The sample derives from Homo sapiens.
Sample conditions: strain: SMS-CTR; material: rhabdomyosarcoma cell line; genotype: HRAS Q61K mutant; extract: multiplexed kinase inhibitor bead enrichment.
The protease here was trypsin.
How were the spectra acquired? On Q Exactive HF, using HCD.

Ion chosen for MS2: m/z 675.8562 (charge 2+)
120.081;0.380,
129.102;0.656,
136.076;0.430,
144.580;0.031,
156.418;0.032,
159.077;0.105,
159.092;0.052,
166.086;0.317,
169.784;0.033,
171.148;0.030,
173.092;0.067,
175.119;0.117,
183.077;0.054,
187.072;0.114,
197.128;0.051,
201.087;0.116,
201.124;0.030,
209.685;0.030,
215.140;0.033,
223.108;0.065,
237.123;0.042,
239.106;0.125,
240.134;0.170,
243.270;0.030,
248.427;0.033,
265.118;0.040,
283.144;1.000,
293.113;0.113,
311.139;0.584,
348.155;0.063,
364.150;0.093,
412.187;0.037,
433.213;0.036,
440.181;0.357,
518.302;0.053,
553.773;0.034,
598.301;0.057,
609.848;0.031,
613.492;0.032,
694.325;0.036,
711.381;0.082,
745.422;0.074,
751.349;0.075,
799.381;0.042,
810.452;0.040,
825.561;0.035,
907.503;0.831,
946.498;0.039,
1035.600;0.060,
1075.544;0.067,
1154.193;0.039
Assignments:
175.12: y1+ +R
598.30: y4+ +FFE
711.38: y5+ +L
810.45: y6+ +V
907.50: y7+ +P
1035.60: y8+ +K
518.30: y8++
187.07: b2+ +DA
159.08: a2+
120.08: immonium F
Top candidate: DAEKPVLFFER - firm, 99%
Modifications: none
Calculated monoisotopic mass: 1349.6980 Da
Precursor error: -0.1 ppm
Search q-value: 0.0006
From protein: Deoxycytidine kinase (DCK, P27707)
Protein's organism: Homo sapiens
Observed mass: 1349.698 Da
Order not fixed by the main ion series: D1-A2, F8-E10